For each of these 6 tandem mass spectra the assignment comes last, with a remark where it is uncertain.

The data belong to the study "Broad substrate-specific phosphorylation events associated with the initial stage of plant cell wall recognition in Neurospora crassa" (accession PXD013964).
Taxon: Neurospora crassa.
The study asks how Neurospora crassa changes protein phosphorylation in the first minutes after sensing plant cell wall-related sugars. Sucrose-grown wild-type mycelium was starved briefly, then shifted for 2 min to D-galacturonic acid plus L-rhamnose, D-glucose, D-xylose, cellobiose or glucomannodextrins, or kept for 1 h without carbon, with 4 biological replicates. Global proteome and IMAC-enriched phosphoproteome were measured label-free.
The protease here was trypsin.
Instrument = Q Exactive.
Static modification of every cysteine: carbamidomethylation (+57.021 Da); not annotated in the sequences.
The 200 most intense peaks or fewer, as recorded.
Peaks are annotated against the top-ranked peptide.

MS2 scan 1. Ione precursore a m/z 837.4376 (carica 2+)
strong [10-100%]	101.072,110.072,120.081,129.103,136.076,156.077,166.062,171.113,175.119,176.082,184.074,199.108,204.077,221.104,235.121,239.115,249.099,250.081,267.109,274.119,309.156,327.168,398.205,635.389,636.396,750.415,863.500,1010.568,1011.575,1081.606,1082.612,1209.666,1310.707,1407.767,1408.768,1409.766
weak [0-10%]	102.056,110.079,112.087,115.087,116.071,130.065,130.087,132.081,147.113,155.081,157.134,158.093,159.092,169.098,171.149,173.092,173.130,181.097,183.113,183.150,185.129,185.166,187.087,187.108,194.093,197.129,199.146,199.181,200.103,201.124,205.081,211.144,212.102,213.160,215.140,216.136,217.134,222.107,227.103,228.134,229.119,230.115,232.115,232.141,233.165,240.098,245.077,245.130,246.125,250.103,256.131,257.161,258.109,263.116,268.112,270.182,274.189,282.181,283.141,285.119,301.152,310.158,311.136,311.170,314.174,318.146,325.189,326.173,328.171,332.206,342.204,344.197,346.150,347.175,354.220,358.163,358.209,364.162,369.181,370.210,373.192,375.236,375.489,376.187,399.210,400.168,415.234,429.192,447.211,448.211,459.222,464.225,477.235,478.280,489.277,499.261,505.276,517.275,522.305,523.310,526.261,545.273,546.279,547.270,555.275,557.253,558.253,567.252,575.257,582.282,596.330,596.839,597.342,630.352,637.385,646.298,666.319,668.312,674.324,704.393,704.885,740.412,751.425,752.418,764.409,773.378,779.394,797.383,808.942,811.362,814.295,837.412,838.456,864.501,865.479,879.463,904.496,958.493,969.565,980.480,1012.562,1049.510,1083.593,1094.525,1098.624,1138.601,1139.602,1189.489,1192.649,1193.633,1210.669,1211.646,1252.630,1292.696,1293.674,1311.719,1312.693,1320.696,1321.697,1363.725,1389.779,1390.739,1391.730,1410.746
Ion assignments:
- 175.119: y1 +R
- 274.189: y2 +V
- 375.236: y3 +T
- 522.305: y4 +F
- 635.389: y5 +L
- 750.415: y6 +D
- 863.500: y7 +L
- 1010.568: y8 +F
- 1081.606: y9 +A
- 1209.666: y10 +Q
- 1310.707: y11 +T
- 1407.767: y12 +P
- 704.393: y12^2
- 267.109: b2 +EH
- 364.162: b3 +P
- 158.093: y1-NH3
- 257.161: y2-NH3
- 358.209: y3-NH3
- 505.276: y4-NH3
- 1192.649: y10-NH3
- 596.330: y10-H2O^2
- 1292.696: y11-H2O
- 1390.739: y12-NH3
- 764.409: y13-NH3^2
- 249.099: b2-H2O
- 346.150: b3-H2O
- 575.257: b5-H2O
- 646.298: b6-H2O
- 102.056: a1
- 239.115: a2
- 171.113: PT-CO internal
- 173.130: TV-CO internal
- 181.097: PT-H2O internal
- 183.113: TV-H2O internal
- 199.108: PT internal
- 200.103: QA internal
- 201.124: TV internal
- 212.102: TQ-H2O internal
- 229.119: LD internal
- 230.115: TQ internal
- 235.121: HP internal
- 283.141: TQA-H2O internal
- 301.152: TQA internal
- 309.156: PTQ-H2O internal
- 327.168: PTQ internal
- 342.204: LDL internal
- 347.175: QAF internal
- 376.187: FLD internal
- 398.205: PTQA internal
- 464.225: HPTQ internal
- 477.235: DLFT internal
- 545.273: PTQAF internal
- 101.072: Imm-Q
- 110.072: Imm-H
- 112.087: Imm-R-NH3
- 120.081: Imm-F
- 250.103: b2-H2O+i
- 268.112: b2+i
- 310.158: PTQ-H2O internal+i
- 328.171: PTQ internal+i
- 399.210: PTQA internal+i
- 523.310: y4+i
- 546.279: PTQAF internal+i
- 636.396: y5+i
- 751.425: y6+i
- 864.501: y7+i
- 1011.575: y8+i
- 1082.612: y9+i
- 1210.669: y10+i
- 1311.719: y11+i
- 1408.768: y12+i
- 1409.766: y12+2i
ID: EHPTQAFLDLFTVR
ID confidence: 0.99
Formula: C77H116N20O22 | Mass error: +2.0 ppm | Bonds covered: 12 of 13 | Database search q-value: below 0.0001

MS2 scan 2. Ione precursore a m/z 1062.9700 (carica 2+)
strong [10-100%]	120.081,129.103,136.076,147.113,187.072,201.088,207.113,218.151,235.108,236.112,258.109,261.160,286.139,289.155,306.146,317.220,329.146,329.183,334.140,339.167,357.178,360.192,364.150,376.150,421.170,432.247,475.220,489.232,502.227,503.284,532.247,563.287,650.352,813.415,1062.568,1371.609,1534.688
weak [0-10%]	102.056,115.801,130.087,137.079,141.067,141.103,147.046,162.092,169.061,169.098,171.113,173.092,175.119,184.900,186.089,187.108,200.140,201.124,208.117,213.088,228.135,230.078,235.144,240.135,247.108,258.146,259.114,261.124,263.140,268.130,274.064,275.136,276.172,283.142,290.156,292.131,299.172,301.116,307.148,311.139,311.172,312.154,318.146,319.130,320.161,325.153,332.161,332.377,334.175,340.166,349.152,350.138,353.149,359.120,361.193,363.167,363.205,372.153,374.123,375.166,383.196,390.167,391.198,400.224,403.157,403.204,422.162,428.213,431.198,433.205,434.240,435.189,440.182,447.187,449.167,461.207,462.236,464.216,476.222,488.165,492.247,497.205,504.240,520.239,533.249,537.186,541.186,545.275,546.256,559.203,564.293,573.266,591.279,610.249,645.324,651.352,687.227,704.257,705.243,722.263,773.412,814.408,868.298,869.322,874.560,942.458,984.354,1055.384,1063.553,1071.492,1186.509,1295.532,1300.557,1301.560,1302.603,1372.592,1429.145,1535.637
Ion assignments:
- 147.113: y1 +K
- 218.151: y2 +A
- 317.220: y3 +V
- 432.247: y4 +D
- 503.284: y5 +A
- 650.352: y6 +F
- 813.415: y7 +Y
- 942.458: y8 +E
- 1071.492: y9 +E
- 1371.609: y12 +AND
- 1534.688: y13 +Y
- 235.108: b2 +AY
- 306.146: b3 +A
- 435.189: b4 +E
- 591.279: b6 +GV
- 129.103: y1-H2O
- 130.087: y1-NH3
- 200.140: y2-H2O
- 201.124: y2-NH3
- 573.266: b6-H2O
- 207.113: a2
- 563.287: a6
- 169.061: EG-H2O internal
- 171.113: VA internal
- 173.092: AE-CO internal
- 186.089: AN internal
- 187.072: EG internal
- 201.088: AE internal
- 230.078: ND internal
- 235.144: VY-CO internal
- 258.109: AEG internal
- 263.140: VY internal
- 268.130: EGV-H2O internal
- 283.142: YF-CO internal
- 286.139: EGV internal
- 301.116: AND internal
- 311.139: YF internal
- 320.161: GVY internal
- 334.140: FAD internal
- 334.175: VYA internal
- 349.152: YAN internal
- 357.178: AEGV internal
- 359.120: NDE internal
- 364.150: YAE internal
- 374.123: DEE internal
- 391.198: GVYA internal
- 421.170: YAEG internal
- 440.182: EYF internal
- 488.165: NDEE internal
- 497.205: YFAD internal
- 537.186: DEEY internal
- 102.056: Imm-E
- 120.081: Imm-F
- 136.076: Imm-Y
- 137.079: Imm-Y+i
- 208.117: a2+i
- 236.112: b2+i
- 259.114: AEG internal+i
- 307.148: b3+i
- 564.293: a6+i
- 651.352: y6+i
ID: AYAEGVYANDEEYFADVAK
ID confidence: 0.99
Formula: C96H133N21O34 | Mass error: -3.3 ppm | Bonds covered: 14 of 18 | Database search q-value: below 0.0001

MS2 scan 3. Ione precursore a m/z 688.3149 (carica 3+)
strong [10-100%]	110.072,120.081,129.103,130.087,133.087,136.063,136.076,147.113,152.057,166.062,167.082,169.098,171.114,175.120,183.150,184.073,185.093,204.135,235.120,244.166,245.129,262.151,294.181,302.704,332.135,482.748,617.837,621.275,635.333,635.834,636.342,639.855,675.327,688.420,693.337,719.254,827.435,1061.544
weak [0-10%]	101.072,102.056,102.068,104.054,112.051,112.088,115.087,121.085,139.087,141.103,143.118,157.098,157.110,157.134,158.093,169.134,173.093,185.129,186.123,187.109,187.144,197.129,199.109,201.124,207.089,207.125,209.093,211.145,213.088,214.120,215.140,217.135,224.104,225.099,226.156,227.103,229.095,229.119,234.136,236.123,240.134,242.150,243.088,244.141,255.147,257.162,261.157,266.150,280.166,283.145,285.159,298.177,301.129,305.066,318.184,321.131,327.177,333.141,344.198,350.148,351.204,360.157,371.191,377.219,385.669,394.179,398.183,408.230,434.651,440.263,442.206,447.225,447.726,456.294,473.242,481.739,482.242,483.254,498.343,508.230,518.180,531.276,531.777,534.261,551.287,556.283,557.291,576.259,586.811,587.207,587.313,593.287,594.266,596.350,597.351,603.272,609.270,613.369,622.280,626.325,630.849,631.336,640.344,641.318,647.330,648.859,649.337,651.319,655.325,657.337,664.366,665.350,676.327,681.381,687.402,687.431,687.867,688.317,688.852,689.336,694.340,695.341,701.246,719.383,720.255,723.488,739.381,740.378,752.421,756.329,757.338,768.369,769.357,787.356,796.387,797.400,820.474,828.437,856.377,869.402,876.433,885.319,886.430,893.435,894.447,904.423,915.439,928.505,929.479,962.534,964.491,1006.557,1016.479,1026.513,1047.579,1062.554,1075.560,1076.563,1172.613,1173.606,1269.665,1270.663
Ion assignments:
- 147.113: y1 +K
- 294.181: y2 +F
- 551.287: y4 +EQ
- 664.366: y5 +L
- 827.435: y6 +Y
- 964.491: y7 +H
- 482.748: y7^2
- 1061.544: y8 +P
- 531.276: y8^2
- 305.066: b2 +HS[+79.9663]
- 518.180: b4 +NV
- 719.254: b6 +SN
- 129.103: y1-H2O
- 130.087: y1-NH3
- 534.261: y4-NH3
- 207.089: b2-H3PO4
- 321.131: b3-H3PO4
- 587.207: b5-H2O
- 621.275: b6-H3PO4
- 701.246: b6-H2O
- 885.319: b8-H2O
- 904.423: b9-H3PO4
- 688.317: parent^3
- 371.191: LEQ internal
- 398.183: PHY internal
- 768.369: PHYLEQ internal
- 101.072: Imm-Q
- 102.056: Imm-E
- 110.072: Imm-H
- 120.081: Imm-F
- 136.076: Imm-Y
- 121.085: Imm-F+i
- 483.254: y7^2+i
- 531.777: y8^2+i
- 622.280: b6-H3PO4+i
- 720.255: b6+i
- 828.437: y6+i
- 1062.554: y8+i
ID: HS[+79.9663]NVSNPSVPHYLEQFK
ID confidence: 0.60
Other possibilities: HSNVS[+79.9663]NPSVPHYLEQFK (0.35)
Localization is not certain.

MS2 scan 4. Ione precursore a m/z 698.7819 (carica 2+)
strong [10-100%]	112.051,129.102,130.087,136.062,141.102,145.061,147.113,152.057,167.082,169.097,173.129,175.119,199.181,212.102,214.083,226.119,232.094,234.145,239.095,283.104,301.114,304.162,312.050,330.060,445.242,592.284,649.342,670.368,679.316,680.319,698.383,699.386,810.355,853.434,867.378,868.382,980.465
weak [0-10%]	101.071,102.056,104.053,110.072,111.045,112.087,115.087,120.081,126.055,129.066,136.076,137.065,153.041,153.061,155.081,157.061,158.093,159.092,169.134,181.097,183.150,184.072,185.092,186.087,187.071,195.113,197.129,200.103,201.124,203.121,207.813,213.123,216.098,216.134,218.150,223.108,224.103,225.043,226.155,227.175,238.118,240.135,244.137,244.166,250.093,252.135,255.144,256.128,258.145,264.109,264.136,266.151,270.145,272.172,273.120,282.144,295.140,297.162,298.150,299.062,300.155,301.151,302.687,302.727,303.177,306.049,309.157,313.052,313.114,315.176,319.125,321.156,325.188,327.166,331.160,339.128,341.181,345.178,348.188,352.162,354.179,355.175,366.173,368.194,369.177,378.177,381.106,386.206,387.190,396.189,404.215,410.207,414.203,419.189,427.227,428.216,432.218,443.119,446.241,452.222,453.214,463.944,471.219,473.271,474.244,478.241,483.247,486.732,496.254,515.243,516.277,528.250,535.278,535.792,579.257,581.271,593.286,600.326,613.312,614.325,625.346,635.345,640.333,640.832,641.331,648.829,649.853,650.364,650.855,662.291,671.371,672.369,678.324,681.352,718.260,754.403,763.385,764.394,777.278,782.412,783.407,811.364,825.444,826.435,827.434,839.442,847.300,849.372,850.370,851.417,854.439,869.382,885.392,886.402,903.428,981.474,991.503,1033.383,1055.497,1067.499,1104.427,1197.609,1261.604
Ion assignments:
- 175.119: y1 +R
- 777.278: y7
- 145.061: b2 +SG
- 232.094: b3 +S
- 319.125: b4 +S
- 158.093: y1-NH3
- 244.137: y2-H3PO4
- 315.176: y3-H3PO4
- 478.241: y4-H3PO4
- 592.284: y6-H3PO4
- 679.316: y7-H3PO4
- 810.355: y8-H3PO4
- 867.378: y9-H3PO4
- 980.465: y10-H3PO4
- 1067.499: y11-H3PO4
- 214.083: b3-H2O
- 301.114: b4-H2O
- 414.203: b5-H2O
- 471.219: b6-H2O
- 240.135: SLG-H2O internal
- 258.145: SLG internal
- 345.178: GSSL internal
- 104.053: Imm-M
- 112.087: Imm-R-NH3
- 136.076: Imm-Y
- 593.286: y6-H3PO4+i
- 680.319: y7-H3PO4+i
- 811.364: y8-H3PO4+i
- 868.382: y9-H3PO4+i
- 869.382: y9-H3PO4+2i
- 981.474: y10-H3PO4+i
ID: SGSSLGMSGGYAS[+79.9663]R
ID confidence: 0.99
Formula: C52H86N17O24PS | Mass error: +0.2 ppm | Bonds covered: 5 of 13

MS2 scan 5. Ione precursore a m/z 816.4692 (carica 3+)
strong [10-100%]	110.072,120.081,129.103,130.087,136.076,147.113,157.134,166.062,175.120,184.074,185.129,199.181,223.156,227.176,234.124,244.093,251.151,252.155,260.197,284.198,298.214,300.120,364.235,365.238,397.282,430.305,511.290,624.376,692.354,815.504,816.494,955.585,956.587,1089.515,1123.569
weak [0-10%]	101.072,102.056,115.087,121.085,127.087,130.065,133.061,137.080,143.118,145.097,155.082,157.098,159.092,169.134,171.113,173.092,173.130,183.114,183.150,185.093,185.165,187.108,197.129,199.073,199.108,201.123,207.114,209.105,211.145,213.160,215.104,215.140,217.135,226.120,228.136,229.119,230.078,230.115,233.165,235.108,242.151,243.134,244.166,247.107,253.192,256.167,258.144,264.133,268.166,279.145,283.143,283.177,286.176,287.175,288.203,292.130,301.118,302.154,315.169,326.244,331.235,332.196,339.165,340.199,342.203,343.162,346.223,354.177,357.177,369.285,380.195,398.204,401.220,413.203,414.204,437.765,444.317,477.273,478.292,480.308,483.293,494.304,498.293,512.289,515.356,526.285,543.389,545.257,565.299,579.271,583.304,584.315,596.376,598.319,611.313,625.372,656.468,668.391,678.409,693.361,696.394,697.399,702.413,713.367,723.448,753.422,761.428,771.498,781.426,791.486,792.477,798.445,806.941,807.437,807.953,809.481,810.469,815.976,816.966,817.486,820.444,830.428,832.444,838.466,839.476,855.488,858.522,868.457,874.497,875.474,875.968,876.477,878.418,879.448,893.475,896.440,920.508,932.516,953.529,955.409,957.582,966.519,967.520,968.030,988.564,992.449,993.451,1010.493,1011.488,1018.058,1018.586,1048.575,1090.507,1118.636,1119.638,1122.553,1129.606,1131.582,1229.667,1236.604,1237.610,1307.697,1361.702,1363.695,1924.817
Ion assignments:
- 147.113: y1 +K
- 260.197: y2 +L
- 430.305: y4 +GL
- 543.389: y5 +L
- 656.468: y6 +L
- 771.498: y7 +D
- 858.522: y8 +S
- 955.585: y9 +P
- 478.292: y9^2
- 1118.636: y10 +Y
- 251.151: b2 +IH
- 364.235: b3 +I
- 761.428: b7
- 437.765: b8^2 +I
- 494.304: b9^2 +I
- 129.103: y1-H2O
- 130.087: y1-NH3
- 1229.667: y11-NH3
- 346.223: b3-H2O
- 830.428: b15-NH3^2
- 223.156: a2
- 810.469: parent-H2O^3
- 268.166: IPG internal
- 283.177: PGK internal
- 284.198: LLG internal
- 300.120: PSD internal
- 326.244: IIV internal
- 342.203: DII internal
- 343.162: VDQ internal
- 397.282: LLGL internal
- 398.204: PGKD internal
- 413.203: PSDL internal
- 511.290: PGKDI internal
- 526.285: PSDLL internal
- 624.376: PGKDII internal
- 101.072: Imm-Q
- 110.072: Imm-H
- 136.076: Imm-Y
- 137.080: Imm-Y+i
- 252.155: b2+i
- 365.238: b3+i
- 414.204: PSDL internal+i
- 512.289: PGKDI internal+i
- 956.587: y9+i
- 957.582: y9+2i
- 1119.638: y10+i
ID: IHIPGKDIIVDQYPSDLLGLLK
ID confidence: 0.90
Formula: C114H187N27O32 | Mass error: +0.9 ppm | Bonds covered: 14 of 21 | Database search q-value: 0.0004

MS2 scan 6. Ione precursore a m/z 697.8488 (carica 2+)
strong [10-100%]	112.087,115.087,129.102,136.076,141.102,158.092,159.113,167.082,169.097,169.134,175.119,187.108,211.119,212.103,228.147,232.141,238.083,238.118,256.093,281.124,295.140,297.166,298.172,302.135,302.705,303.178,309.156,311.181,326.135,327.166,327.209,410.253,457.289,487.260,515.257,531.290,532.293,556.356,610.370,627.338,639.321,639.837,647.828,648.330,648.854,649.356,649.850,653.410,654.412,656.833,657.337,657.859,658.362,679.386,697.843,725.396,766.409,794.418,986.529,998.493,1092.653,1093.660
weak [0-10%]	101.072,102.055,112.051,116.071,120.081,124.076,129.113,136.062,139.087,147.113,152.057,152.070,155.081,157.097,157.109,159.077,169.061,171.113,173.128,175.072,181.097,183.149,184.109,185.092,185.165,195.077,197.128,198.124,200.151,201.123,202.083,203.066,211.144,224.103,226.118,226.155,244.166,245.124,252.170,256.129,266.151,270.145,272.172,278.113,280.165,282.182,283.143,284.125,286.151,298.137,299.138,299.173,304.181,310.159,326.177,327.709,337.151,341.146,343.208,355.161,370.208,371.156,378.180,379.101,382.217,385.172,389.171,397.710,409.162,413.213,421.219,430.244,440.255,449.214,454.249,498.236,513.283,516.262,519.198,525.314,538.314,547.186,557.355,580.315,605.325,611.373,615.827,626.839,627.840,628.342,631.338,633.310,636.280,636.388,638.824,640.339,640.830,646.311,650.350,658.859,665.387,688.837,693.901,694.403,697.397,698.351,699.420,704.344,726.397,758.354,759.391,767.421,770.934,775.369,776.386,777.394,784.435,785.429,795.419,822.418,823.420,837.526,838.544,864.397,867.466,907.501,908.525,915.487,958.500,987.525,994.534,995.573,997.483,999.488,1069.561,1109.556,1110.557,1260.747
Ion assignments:
- 175.119: y1 +R
- 430.244: y4 +PAS
- 531.290: y5 +T
- 646.311: y6 +D
- 759.391: y7 +L
- 915.487: y9 +GV
- 986.529: y10 +A
- 228.147: b2 +AR
- 409.162: b3 +T[+79.9663]
- 636.280: b6 +AGV
- 864.397: b8 +LD
- 157.109: y1-H2O
- 158.092: y1-NH3
- 245.124: y2-NH3
- 413.213: y4-NH3
- 513.283: y5-H2O
- 421.219: y8-NH3^2
- 1069.561: y11-H3PO4
- 211.119: b2-NH3
- 311.181: b3-H3PO4
- 382.217: b4-H3PO4
- 519.198: b5-H2O
- 538.314: b6-H3PO4
- 766.409: b8-H3PO4
- 867.466: b9-H3PO4
- 200.151: a2
- 648.854: parent-H3PO4^2
- 688.837: parent-H2O^2
- 697.843: parent^2
- 238.118: PAS-H2O internal
- 256.129: PAS internal
- 270.145: TPA internal
- 385.172: DTPA internal
- 112.087: Imm-R-NH3
- 129.113: Imm-R
- 532.293: y5+i
- 649.356: parent-H3PO4^2+i
- 698.351: parent^2+i
- 987.525: y10+i
ID: ART[+79.9663]AGVLDTPASR
ID confidence: 0.90
Formula: C54H96N19O22P | Mass error: +8.3 ppm | Bonds covered: 8 of 12 | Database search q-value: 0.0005